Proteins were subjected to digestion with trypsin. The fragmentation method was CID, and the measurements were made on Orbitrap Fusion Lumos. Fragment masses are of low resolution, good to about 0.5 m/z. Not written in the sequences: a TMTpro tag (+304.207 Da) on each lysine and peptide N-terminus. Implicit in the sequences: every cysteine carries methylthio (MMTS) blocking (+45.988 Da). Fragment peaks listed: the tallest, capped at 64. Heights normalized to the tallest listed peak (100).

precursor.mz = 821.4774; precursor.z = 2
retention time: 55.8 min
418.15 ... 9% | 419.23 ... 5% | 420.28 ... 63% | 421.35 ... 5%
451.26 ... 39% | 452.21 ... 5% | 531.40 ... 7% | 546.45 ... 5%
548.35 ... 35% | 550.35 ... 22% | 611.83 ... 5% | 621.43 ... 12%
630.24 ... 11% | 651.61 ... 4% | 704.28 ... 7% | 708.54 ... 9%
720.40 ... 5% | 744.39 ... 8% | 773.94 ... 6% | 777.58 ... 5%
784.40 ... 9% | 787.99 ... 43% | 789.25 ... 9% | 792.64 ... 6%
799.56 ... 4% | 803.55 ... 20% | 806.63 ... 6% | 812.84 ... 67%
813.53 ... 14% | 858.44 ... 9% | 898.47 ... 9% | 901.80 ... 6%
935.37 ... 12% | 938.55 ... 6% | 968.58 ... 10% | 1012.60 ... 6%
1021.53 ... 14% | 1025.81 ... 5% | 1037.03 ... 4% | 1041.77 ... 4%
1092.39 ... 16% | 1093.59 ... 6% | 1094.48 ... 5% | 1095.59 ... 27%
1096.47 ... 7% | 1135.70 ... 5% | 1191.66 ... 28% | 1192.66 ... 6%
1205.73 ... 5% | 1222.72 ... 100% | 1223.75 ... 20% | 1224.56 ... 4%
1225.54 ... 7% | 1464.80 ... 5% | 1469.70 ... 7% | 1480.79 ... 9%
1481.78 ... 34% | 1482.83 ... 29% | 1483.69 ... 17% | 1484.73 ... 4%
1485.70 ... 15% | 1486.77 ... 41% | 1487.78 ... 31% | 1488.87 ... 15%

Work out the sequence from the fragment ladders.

The precursor m/z of 821.4774 at charge 2+ translates to a neutral mass of 1640.940 Da.

Beginning at water plus a proton (19.018), read the y ions from the C-terminus:
y1 451.26: +432.24 = K(+304.21)
y2 550.35: +99.09 = V
y3 621.43: +71.08 = A
y4 784.40: +162.97 = Y
y5 898.47: +114.07 = N
y6 1012.60: +114.13 = N
y8 1222.72: +210.12 = maybe L/I + P; order not shown
Last y -> MH+ (whole peptide): 419.23 = D with the terminal +304.21

Series: b; read from: N-terminus; start: a proton (1.007):
b1 420.28: +419.27 = D with the terminal +304.21
b3 630.24: +209.96 = maybe L/I + P; order not shown
b4 744.39: +114.15 = N
b5 858.44: +114.05 = N
b6 1021.53: +163.09 = Y
b8 1191.66: +170.13 = maybe A + V, or G + L/I; order not shown
End of the b ladder to MH+ - H2O: 432.28 = K(+304.21)

The steps fix D(209.96 Da)NNYAVK, where a mass stands for residues that they leave open.

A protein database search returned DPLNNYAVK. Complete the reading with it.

209.96 Da is PL, whose residues add up to 210.137.
Peptide mass: 1640.938 Da (calculated).

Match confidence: very high
Identified fragments:
b1 420.28
b1 M+1 421.35
y1 451.26
y1 M+1 452.21
y2 550.35
y8++ 611.83
y3 621.43
b3 630.24
b4 744.39
y4 784.40
parent-H2O++ 812.84
b5 858.44
y5 898.47
y6 1012.60
b6 1021.53
b8 1191.66
b8 M+1 1192.66
y8-NH3 1205.73
y8 1222.72
y8 M+1 1223.75